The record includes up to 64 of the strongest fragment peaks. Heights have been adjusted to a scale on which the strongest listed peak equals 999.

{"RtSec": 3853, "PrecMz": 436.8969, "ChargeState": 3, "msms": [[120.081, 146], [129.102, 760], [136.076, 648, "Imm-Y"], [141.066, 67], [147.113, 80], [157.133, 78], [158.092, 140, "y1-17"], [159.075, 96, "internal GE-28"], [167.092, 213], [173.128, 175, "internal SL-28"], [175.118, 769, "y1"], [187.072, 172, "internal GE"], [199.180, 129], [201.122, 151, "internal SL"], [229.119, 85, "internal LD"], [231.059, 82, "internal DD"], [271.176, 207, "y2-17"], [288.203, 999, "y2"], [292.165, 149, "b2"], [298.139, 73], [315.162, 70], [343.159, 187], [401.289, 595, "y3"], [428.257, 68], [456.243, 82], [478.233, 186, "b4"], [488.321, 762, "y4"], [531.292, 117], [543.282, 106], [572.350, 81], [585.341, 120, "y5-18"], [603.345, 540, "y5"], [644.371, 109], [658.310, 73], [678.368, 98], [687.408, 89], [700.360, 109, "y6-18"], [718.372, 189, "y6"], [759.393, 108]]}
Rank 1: YKGELDDSLLR
Est. probability: 98%
Modifications: none | Molecular formula: C57H93N15O20 | Precursor mass error: -2.5 ppm

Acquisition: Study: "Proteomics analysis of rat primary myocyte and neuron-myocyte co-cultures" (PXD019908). In terms of species, the sample is from Rattus norvegicus. Proteolytic enzyme: trypsin. Tandem mass spectra were obtained on Q Exactive.